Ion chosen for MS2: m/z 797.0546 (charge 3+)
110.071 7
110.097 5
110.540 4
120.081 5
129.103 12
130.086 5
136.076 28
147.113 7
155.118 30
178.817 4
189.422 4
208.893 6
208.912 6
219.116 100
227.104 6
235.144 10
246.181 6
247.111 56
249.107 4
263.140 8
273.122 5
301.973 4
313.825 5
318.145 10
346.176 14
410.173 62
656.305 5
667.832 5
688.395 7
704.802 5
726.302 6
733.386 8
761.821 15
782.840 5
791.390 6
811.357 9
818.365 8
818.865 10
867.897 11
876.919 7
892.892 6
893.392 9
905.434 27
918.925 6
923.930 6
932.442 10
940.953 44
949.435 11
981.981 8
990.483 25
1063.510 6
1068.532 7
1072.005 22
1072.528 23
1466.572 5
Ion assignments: y1+ 147.113, y2+ 246.181, y6+ 688.395, y9+ 1068.532, y13++ 791.390, y15++ 876.919, y16++ 905.434, y17++ 940.953, y18++ 990.483, y19++ 1072.005, b2+ 247.111, b3+ 410.173, y1-H2O+ 129.103, y1-NH3+ 130.086, y17-NH3++ 932.442, y18-NH3++ 981.981, y19-NH3++ 1063.510, b3-CH4SO+ 346.176, b16-H2O++ 892.892, b16-NH3++ 893.392, a2+ 219.116, VY-CO internal 235.144, VY internal 263.140, Imm-H 110.071, Imm-F 120.081, Imm-Y 136.076
Best hit: M[+15.9949]VYVAGGNTFHQHQDTNNLVK
Est. probability: 0.99
Mass error: +5.8 ppm | Matched intensity: 69% | Bond coverage: 10 of 20 | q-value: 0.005 | Neutral mass: 2388.142 Da | Stretches of unproven order: M1-V2, G7-N8, T9-Q12, H13-D15, T16-L19

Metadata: The enzyme used for digestion was trypsin. Instrument: Q Exactive, HCD.